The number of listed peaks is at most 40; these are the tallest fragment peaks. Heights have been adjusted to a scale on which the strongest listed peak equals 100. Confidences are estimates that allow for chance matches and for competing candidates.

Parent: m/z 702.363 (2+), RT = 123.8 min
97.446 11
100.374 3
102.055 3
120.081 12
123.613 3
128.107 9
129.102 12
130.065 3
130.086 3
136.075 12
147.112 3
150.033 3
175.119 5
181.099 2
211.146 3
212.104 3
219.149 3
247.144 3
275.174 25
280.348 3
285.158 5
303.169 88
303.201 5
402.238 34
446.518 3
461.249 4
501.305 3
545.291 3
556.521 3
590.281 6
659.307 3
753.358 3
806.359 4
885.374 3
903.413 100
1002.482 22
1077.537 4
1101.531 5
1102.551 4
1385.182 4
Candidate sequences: {"(+42.01)-LFVVPTDESQAR": 0.80}
Neutral mass: 1402.711 Da
What each peak is: imm E = 102.055, imm F = 120.081, a1 = 128.107, y1 = 175.119, internal FV-CO = 219.149, internal FV = 247.144, a2 = 275.174, b2-H2O = 285.158, b2 = 303.169, b3 = 402.238, y4 = 461.249, b4 = 501.305, y5 = 590.281, y7 = 806.359, y8 = 903.413, y9 = 1002.482

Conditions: Species of origin: Mus musculus. Sample details: material: whole brain lysate immunoprecipitate; treatment: control IgG IP; extract: gel plug in-gel tryptic digest. Proteins were digested with trypsin. Acquisition: HCD on Q Exactive Plus.